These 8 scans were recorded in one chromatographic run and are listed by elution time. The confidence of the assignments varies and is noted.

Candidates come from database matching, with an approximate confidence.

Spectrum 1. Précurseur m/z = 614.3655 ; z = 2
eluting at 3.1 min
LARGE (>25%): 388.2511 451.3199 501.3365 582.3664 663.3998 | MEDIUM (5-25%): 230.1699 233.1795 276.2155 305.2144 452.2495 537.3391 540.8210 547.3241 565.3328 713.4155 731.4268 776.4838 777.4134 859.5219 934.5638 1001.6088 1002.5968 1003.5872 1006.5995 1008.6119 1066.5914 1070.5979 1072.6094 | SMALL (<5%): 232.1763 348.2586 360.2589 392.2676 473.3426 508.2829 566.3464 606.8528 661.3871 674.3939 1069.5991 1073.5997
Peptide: none found

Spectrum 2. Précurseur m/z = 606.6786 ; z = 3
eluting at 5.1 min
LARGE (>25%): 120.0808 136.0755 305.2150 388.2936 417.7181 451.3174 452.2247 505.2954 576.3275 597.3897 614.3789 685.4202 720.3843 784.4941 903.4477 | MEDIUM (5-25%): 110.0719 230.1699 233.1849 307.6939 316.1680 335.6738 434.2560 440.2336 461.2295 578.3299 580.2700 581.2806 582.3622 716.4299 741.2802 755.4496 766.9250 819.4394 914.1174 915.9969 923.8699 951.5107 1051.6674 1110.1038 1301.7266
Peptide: [+304.2071]-SQELQSGVAYK[+304.2071] (low)
Labelled peaks: 451.32: y_1; 614.38: y_2; 307.69: y_2^2; 685.42: y_3; 784.49: y_4; 136.08: imm(Y); 305.22: cleaved tag

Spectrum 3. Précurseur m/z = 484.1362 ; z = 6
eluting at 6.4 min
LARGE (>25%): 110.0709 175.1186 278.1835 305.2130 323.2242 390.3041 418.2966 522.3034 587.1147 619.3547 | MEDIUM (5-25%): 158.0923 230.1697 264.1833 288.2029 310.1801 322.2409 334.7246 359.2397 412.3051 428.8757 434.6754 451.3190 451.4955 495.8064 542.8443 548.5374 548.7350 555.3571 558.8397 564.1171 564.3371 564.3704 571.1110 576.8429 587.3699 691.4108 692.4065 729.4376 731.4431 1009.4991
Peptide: unassigned

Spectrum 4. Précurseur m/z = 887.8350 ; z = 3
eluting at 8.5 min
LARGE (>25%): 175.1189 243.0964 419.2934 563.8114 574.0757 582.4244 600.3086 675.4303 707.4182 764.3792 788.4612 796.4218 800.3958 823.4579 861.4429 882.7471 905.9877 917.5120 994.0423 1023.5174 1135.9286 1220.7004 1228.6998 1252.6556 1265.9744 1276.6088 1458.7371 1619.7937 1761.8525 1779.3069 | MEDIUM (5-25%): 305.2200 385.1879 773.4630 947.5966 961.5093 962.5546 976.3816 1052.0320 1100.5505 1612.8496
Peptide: not identified

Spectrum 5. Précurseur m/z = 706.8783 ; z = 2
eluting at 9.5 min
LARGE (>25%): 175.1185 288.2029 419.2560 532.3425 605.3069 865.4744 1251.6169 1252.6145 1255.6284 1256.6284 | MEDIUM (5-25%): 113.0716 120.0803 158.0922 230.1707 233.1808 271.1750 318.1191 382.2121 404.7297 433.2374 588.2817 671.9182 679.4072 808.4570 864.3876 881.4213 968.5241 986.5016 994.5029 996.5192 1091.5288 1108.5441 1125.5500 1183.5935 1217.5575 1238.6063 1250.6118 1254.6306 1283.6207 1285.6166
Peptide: not identified

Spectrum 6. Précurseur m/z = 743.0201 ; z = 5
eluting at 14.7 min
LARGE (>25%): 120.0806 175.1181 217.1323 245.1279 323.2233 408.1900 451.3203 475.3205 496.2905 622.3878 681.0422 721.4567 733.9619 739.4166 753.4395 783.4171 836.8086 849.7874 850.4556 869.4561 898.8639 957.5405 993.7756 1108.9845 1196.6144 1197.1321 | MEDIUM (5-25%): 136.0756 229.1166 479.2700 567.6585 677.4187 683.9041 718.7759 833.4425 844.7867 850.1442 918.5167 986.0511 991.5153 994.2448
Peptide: no reliable match

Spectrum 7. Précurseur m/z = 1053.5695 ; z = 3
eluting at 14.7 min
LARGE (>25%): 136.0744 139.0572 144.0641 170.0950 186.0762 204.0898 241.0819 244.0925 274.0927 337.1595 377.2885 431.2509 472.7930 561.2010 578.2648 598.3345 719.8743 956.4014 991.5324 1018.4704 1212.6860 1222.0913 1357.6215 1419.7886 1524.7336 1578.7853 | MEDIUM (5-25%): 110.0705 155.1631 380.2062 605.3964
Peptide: no confident match

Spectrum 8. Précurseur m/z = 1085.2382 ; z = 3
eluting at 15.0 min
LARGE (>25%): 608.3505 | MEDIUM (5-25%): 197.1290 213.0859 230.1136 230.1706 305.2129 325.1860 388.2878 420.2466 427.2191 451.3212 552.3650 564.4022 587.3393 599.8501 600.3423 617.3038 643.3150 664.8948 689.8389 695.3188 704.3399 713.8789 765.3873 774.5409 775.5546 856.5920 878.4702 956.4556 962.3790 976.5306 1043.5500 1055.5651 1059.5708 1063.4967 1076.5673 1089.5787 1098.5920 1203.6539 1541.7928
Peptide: [+304.2071]-YDAMALGNHEFDNGVEGLIEPLLK[+304.2071] (low)
Labelled peaks: 451.32: y_1; 564.40: y_2; 774.54: y_4; 695.32: b_10-17^2; 305.21: cleaved tag

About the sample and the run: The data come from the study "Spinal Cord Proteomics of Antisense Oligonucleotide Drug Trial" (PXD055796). The sample material stems from Homo sapiens. Sample conditions: run type: fraction series; material: spinal cord tissue; extract: high-pH reversed-phase peptide fraction; fraction: 86. Peptides were produced with trypsin as the protease. Run on Orbitrap Astral, fragmented with HCD.